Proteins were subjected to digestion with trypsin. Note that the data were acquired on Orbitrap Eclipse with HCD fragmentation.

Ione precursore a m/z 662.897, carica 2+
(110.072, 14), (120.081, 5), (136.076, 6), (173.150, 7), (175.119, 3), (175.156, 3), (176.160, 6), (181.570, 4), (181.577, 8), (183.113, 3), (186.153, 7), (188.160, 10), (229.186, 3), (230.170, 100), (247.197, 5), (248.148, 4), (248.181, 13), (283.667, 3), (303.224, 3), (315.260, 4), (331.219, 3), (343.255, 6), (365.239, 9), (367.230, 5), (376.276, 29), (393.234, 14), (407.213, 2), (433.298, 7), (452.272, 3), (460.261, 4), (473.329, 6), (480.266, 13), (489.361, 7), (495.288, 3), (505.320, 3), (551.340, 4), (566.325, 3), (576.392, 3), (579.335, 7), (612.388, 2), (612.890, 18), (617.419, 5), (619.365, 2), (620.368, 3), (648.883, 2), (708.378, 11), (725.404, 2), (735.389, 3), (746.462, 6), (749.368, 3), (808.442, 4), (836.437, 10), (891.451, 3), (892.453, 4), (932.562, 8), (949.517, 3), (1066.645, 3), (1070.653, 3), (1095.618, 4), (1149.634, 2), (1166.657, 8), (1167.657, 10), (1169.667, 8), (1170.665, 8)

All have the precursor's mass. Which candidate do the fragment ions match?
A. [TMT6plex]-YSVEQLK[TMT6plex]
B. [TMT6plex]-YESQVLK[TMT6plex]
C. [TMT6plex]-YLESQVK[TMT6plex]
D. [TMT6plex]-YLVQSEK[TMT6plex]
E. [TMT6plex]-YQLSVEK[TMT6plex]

A - [TMT6plex]-YSVEQLK[TMT6plex]. How many b and y ions does each candidate match? 11 for A, 6 for B, 4 for C, 5 for D and 5 for E.

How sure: 0.99
Ions assigned: imm(Y) (136.076) | cleaved tag (230.170) | a1 (365.239) | y1 (376.276) | b1 (393.234) | a2 (452.272) | b2 (480.266) | y2 (489.361) | a3 (551.340) | b3 (579.335) | y3 (617.419) | b4 (708.378) | y4 (746.462) | a5 (808.442) | b5 (836.437) | y6 (932.562) | b6 (949.517)